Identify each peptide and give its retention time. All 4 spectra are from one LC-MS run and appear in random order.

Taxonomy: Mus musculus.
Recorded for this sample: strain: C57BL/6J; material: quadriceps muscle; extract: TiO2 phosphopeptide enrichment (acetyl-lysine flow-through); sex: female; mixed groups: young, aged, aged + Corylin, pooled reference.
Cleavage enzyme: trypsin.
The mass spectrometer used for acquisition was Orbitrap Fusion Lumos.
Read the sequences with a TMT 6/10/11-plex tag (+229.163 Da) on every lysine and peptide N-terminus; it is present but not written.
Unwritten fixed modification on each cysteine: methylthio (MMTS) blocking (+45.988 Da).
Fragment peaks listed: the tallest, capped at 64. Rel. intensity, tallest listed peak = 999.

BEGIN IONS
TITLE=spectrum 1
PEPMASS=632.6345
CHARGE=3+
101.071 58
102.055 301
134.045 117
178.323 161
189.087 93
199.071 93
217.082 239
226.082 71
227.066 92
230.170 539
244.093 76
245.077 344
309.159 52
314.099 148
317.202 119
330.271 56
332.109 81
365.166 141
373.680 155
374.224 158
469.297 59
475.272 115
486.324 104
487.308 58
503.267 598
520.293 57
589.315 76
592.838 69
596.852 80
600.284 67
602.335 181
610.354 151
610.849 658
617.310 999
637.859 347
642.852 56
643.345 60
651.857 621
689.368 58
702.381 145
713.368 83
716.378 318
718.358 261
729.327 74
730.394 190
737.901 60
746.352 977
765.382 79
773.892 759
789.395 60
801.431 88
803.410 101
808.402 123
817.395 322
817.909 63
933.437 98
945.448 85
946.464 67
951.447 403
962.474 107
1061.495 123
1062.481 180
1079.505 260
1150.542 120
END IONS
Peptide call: SGENEAQKEDSED (0.99)
What each peak is: 101.071 immonium Q; 102.055 immonium E; 134.045 y1; 189.087 internal SE-CO; 199.071 internal SE-H2O; 217.082 internal SE; 226.082 internal EN-H2O; 230.170 cleaved tag; 244.093 internal EN; 245.077 y2-H2O; 317.202 b1; 332.109 y3-H2O; 374.224 b2; 469.297 internal KE-H2O; 475.272 a3; 486.324 internal QK; 487.308 internal KE; 503.267 b3; 589.315 a4; 600.284 b4-NH3; 602.335 internal KED; 617.310 b4; 642.852 b8-H2O 2+; 643.345 b8-NH3 2+; 651.857 b8 2+; 689.368 internal KEDS; 716.378 b9 2+; 718.358 a5; 729.327 b5-NH3; 730.394 internal QKED; 746.352 b5; 765.382 b10-NH3 2+; 773.892 b10 2+; 789.395 a6; 808.402 b11-H2O 2+; 817.395 b6; 933.437 y6-H2O; 945.448 b7; 951.447 y6; 1061.495 y7-H2O; 1062.481 y7-NH3; 1079.505 y7; 1150.542 y8
Recorded at 17.3 min

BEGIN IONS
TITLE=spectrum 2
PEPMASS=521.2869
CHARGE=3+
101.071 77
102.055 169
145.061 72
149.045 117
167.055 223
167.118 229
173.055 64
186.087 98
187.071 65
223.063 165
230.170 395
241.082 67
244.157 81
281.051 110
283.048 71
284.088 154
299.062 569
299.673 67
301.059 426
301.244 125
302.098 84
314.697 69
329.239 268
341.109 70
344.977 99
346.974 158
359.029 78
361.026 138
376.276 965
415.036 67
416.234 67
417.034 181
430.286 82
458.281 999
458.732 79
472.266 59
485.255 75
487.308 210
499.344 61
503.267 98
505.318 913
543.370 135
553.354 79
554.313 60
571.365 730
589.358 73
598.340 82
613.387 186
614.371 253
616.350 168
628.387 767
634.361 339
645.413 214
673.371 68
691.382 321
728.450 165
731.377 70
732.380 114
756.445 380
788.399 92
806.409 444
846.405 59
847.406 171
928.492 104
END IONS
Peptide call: VELGQN[+0.9840]GEEK (0.99)
What each peak is: 101.071 immonium Q; 102.055 immonium E; 145.061 internal N[+0.9840]G-CO; 173.055 internal N[+0.9840]G; 186.087 internal GQ; 187.071 internal GE; 230.170 cleaved tag; 244.157 y2-H2O 2+; 284.088 internal N[+0.9840]GE-H2O; 301.244 a1; 302.098 internal N[+0.9840]GE; 329.239 b1; 376.276 y1; 430.286 a2; 458.281 b2; 458.732 y6-H2O 2+; 487.308 y2-H2O; 505.318 y2; 543.370 a3; 553.354 b3-H2O; 571.365 b3; 616.350 y3-H2O; 628.387 b4; 634.361 y3; 673.371 y4-H2O; 691.382 y4; 728.450 a5; 756.445 b5; 788.399 y5-H2O; 806.409 y5; 928.492 b7
Recorded at 37.1 min

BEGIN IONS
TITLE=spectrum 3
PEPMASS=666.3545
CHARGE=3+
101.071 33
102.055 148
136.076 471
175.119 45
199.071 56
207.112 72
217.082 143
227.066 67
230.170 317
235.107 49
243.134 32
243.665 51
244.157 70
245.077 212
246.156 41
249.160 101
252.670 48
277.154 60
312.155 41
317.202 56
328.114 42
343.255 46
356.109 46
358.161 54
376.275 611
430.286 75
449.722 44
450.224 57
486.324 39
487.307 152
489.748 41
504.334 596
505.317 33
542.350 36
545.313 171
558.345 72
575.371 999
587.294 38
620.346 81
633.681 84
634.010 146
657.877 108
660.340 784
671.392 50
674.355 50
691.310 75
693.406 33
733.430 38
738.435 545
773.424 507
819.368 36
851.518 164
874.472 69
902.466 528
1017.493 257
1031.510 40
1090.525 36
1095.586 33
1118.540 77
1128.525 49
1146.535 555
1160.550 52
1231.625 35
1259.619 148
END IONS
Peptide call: SIDDLEDELYAQK (0.90)
What each peak is: 101.071 immonium Q; 102.055 immonium E; 136.076 immonium Y; 207.112 internal YA-CO; 217.082 internal ED-CO; 227.066 internal ED-H2O; 230.170 cleaved tag; 235.107 internal YA; 243.134 internal LE; 244.157 y2-NH3 2+; 245.077 internal ED; 249.160 internal LY-CO; 252.670 y2 2+; 277.154 internal LY; 317.202 b1; 358.161 internal DLE; 376.275 y1; 430.286 b2; 486.324 y2-H2O; 487.307 y2-NH3; 504.334 y2; 545.313 b3; 558.345 y3-NH3; 575.371 y3; 660.340 b4; 738.435 y4; 773.424 b5; 851.518 y5; 874.472 a6; 902.466 b6; 1017.493 b7; 1095.586 y7; 1118.540 a8; 1128.525 b8-H2O; 1146.535 b8; 1231.625 a9; 1259.619 b9
Recorded at 56.3 min

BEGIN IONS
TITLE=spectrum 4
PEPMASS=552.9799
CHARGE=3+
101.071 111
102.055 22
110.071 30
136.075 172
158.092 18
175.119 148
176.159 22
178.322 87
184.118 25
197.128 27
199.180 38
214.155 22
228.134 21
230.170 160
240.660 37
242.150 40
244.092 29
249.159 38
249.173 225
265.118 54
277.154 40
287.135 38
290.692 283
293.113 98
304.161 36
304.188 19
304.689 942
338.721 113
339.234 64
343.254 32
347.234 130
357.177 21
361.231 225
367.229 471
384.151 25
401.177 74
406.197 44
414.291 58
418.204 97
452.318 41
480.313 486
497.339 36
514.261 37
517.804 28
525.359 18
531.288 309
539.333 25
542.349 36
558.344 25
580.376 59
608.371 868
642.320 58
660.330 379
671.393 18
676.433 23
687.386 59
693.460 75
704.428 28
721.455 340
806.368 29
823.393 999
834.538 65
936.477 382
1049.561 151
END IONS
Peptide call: HLQIIYEINQ[+0.9840]R (0.99)
What each peak is: 101.071 immonium Q; 102.055 immonium E; 110.071 immonium H; 136.075 immonium Y; 158.092 y1-NH3; 175.119 y1; 184.118 b1 2+; 214.155 internal LQ-CO; 228.134 internal IN; 230.170 cleaved tag; 240.660 b2 2+; 242.150 internal LQ; 244.092 internal NQ[+0.9840]; 249.159 internal IY-CO; 265.118 internal YE-CO; 277.154 internal IY; 287.135 y2-NH3; 293.113 internal YE; 304.161 y2; 304.689 b3 2+; 339.234 a1; 357.177 internal EIN; 361.231 b4 2+; 367.229 b1; 401.177 y3-NH3; 406.197 internal IYE; 418.204 y3; 452.318 a2; 480.313 b2; 514.261 y4-NH3; 531.288 y4; 580.376 a3; 608.371 b3; 642.320 y5-H2O; 660.330 y5; 693.460 a4; 704.428 b4-NH3; 721.455 b4; 806.368 y6-NH3; 823.393 y6; 834.538 b5; 936.477 y7; 1049.561 y8
Recorded at 55.8 min